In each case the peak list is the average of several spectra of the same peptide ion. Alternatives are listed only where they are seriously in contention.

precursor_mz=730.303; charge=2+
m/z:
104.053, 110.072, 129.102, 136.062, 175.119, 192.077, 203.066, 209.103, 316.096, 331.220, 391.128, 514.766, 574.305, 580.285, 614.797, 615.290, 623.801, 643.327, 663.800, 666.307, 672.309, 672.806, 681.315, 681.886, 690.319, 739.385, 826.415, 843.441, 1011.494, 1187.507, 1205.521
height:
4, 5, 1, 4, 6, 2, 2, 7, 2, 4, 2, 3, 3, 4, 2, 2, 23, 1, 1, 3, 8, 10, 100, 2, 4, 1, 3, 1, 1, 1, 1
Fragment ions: 104.053 -> imm. M; 175.119 -> y1; 203.066 -> b2; 316.096 -> b3-H2O; 331.220 -> y2; 391.128 -> b4; 514.766 -> y10-H3PO4++; 574.305 -> y5; 580.285 -> y11-H3PO4++; 623.801 -> y12-H3PO4++; 643.327 -> y6-H3PO4; 681.315 -> prec-H3PO4++; 843.441 -> y8-H3PO4; 1187.507 -> b12-H3PO4
Possible sequences: {"DSMGQSLS(ph)GGERR": "leaning, 80%", "DSMGQS(ph)LSGGERR": "doubtful, 15%"}
The site of the modification is ambiguous.
Protein match: Lipopolysaccharide export system ATP-binding protein LptB (lptB, P0A9V1); Protein's organism: Escherichia coli

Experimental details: This sample is of Escherichia coli origin. The peptide ions were fragmented by HCD.